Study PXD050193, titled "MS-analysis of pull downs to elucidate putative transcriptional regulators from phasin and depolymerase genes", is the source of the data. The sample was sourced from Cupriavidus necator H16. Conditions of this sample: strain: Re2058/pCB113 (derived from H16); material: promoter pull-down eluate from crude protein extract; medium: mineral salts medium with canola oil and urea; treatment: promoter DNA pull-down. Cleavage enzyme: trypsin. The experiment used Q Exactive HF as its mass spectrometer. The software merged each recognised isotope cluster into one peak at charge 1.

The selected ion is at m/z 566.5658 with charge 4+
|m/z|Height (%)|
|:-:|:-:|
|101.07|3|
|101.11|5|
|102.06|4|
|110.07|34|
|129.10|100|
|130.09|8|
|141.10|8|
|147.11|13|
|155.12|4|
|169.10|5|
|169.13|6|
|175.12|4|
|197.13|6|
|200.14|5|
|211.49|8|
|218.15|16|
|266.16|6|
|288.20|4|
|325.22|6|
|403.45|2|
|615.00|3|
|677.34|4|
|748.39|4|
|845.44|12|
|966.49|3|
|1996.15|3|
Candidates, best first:
#1 KAEQTGTLHKPVKPAGATTEAK [probable]
Calculated mass: 2262.2332 Da; Intensity explained: 79%; Backbone bonds with an ion: 7 of 21; Species: Cupriavidus necator; Residues the ladder does not order: K1-A2, E3-H9, K10-K13, G16-E20
Peak labels:
m/z 101.07: imm Q
m/z 101.11: a1
m/z 102.06: imm E
m/z 110.07: imm H
m/z 129.10: y1-H2O
m/z 130.09: y1-NH3
m/z 147.11: y1
m/z 200.14: b2
m/z 218.15: y2
m/z 325.22: int KPV
m/z 677.34: y7
m/z 748.39: y8
m/z 845.44: y9
m/z 966.49: b9